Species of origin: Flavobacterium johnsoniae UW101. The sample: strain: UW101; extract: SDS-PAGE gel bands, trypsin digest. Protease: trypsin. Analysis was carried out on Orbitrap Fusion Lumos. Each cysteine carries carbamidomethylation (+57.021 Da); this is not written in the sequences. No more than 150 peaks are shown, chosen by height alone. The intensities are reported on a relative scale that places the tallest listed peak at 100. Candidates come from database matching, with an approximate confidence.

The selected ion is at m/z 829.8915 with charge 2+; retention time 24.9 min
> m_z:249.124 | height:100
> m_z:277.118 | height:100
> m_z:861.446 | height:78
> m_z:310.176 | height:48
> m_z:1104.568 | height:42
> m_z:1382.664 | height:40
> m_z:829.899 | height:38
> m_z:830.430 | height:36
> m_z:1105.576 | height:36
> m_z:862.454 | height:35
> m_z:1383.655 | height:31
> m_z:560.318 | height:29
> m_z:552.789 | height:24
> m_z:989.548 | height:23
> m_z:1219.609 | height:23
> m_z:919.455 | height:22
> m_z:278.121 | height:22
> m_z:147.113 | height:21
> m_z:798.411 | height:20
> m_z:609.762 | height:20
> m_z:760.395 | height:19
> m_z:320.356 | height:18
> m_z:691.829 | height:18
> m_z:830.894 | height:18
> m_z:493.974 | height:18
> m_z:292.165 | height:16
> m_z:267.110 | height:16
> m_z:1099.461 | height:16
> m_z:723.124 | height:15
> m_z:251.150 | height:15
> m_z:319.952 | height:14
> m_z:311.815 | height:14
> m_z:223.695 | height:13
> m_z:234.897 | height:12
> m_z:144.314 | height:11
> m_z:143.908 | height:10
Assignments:
147.113  y1
310.176  y2
560.318  y4
760.395  y6
861.446  y7
989.548  y8
1104.568  y9
552.789  y9^2
1219.609  y10
1382.664  y11
691.829  y11^2
277.118  b2
1099.461  b9
292.165  y2-H2O
609.762  b10-H2O^2
249.124  a2
251.150  int(HL)
267.110  int(EH)
278.121  b2 13C
862.454  y7 13C
1105.576  y9 13C
1383.655  y11 13C
First choice: FEYDN(deam)KTAEHLYK - secure
Formula: C76H107N17O25 | Precursor mass error: +3.6 ppm | Explained intensity: 75% | Cleavages seen: 9 of 12 | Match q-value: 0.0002